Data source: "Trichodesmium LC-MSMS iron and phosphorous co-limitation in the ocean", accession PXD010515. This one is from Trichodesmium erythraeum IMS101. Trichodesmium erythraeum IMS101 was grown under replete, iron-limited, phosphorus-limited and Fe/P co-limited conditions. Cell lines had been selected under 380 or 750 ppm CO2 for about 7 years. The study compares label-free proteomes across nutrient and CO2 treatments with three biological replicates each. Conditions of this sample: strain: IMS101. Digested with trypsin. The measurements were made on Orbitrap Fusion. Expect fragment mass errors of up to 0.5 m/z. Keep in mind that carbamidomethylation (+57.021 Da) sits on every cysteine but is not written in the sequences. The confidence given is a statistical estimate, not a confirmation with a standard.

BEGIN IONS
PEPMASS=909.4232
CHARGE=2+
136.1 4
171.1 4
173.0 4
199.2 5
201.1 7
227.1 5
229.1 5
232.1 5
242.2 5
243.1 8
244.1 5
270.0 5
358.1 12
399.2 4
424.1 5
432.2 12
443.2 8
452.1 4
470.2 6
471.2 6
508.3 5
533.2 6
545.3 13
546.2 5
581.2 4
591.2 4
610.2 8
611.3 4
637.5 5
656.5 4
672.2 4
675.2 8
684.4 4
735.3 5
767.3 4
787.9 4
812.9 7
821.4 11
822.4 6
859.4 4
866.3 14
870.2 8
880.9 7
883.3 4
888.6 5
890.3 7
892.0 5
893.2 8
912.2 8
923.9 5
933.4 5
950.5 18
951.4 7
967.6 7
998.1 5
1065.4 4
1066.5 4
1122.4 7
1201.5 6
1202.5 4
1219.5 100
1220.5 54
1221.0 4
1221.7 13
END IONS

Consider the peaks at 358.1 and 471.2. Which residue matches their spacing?
The residue matching the gap of 113.1 is leucine or isoleucine (L/I), residue mass 113.1.

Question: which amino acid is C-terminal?
Arginine, written R.

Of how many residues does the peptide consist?
16 residues.

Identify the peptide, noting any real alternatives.
- (-17.03)-QMDLQPGDEFEISLGR, high, 99%

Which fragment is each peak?
1219.5 is y11 | 1220.5 is y11 isotope | 950.5 is y8 | 545.3 is y5 | 358.1 is b3 | 432.2 is y4 | 821.4 is y7 | 443.2 is a4 | 610.2 is y11 2+ | 243.1 is b2 | 951.4 is y8 isotope | 471.2 is b4 | 822.4 is y7 isotope | 1201.5 is y11-H2O | 546.2 is y5 isotope | 735.3 is b7-H2O | 933.4 is y8-NH3 | 232.1 is y2 | 1065.4 is y9 | 581.2 is b5-H2O

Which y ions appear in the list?
y2, y4, y5, y7, y8, y9 and y11.